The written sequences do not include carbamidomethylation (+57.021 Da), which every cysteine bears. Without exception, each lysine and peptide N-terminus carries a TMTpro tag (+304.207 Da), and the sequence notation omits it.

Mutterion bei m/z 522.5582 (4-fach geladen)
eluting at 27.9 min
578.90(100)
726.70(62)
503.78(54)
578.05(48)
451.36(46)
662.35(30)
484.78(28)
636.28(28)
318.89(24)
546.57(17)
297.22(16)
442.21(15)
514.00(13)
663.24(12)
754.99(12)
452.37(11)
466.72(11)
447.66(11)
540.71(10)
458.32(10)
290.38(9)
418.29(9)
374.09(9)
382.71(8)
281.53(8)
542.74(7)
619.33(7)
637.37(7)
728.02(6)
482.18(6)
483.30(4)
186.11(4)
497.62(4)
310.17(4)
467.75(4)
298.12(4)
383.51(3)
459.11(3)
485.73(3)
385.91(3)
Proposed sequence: KSEMAPAQGQK, almost certain
Mods: only the fixed ones; Error: +0.5 ppm; Explained intensity: 47%; Cleavages seen: 7 of 10; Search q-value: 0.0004; Species: Mus musculus; Precursor neutral mass: 2086.204 Da; Order not fixed by the main ion series: K1-M4
Ions assigned:
578.90(100) <?>
726.70(62) <b(8)^2>
503.78(54) <?>
578.05(48) <b(5)^2>
451.36(46) <y(1)>
662.35(30) <b(7)^2>
484.78(28) <?>
636.28(28) <y(3)>
318.89(24) <y(3)^2>
546.57(17) <?>
297.22(16) <?>
442.21(15) <?>
514.00(13) <?>
663.24(12) <?>
754.99(12) <b(9)^2>
452.37(11) <y(1)+i>
466.72(11) <y(6)^2>
447.66(11) <?>
540.71(10) <?>
458.32(10) <?>
290.38(9) <y(2)^2>
418.29(9) <y(5)^2>
374.09(9) <?>
382.71(8) <y(4)^2>
281.53(8) <?>
542.74(7) <b(4)^2>
619.33(7) <y(3)-17>
637.37(7) <y(3)+i>
728.02(6) <?>
482.18(6) <?>
483.30(4) <?>
186.11(4) <?>
497.62(4) <?>
310.17(4) <?>
467.75(4) <?>
298.12(4) <?>
383.51(3) <?>
459.11(3) <?>
485.73(3) <?>
385.91(3) <?>

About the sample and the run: Organism of origin: Mus musculus. Conditions of this sample: material: liver; mixed channels: liver from 8 mouse strains (129S1/SvImJ, A/J, C57BL/6J, CAST/EiJ, NOD/ShiLtJ, NZO/HlLtJ, PWK/PhJ, WSB/EiJ). The peptides come from proteins digested with trypsin. The instrument in this experiment was Orbitrap Eclipse; ions were fragmented by CID. Fragment m/z values are accurate only to about 0.5.